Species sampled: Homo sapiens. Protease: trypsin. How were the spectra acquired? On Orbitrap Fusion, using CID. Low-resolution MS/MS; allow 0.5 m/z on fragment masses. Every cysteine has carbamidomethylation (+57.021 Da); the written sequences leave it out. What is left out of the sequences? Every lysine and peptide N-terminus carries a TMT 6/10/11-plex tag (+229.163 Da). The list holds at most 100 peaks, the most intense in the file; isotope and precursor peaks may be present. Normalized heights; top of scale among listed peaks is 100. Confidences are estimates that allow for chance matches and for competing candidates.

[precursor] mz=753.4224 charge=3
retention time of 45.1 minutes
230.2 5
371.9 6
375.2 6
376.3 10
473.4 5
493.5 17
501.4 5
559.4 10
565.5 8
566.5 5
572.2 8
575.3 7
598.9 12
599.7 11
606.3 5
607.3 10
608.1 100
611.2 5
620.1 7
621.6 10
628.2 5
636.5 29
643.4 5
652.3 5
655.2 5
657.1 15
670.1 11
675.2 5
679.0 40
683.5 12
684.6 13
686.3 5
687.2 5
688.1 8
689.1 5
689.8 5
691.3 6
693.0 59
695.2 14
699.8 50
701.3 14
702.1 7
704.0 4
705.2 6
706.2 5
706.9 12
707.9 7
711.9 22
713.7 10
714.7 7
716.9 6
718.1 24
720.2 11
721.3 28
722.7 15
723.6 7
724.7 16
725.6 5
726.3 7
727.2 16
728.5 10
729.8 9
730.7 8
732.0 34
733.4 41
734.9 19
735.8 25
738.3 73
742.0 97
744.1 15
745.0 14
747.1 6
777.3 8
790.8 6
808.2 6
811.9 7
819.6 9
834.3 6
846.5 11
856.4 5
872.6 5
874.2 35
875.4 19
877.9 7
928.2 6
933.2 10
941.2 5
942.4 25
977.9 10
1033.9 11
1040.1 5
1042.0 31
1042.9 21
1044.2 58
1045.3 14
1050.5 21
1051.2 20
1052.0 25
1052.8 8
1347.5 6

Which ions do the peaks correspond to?
777.3 -> y7; 874.2 -> y8 +P; 1044.2 -> y10 +GI; 742.0 -> b4; 608.1 -> b6^2 +KD; 693.0 -> b8^2 +GI; 790.8 -> b10^2 +PV; 834.3 -> b11^2 +S; 877.9 -> b12^2 +S; 977.9 -> b14^2 +EA; 695.2 -> b15^3 +E; 1045.3 -> y10 iso1

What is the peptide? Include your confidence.
QRLDKDGIPVSSEAER
Conf.: 99%

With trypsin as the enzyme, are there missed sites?
Yes, 2; the enzyme did not cut after R2 and K5.

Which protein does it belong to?
Endoplasmic reticulum-Golgi intermediate compartment protein 3 (ERGIC3, Q9Y282), residues 106 to 121.

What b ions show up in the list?
b4, b6, b8, b10, b11, b12, b14 and b15.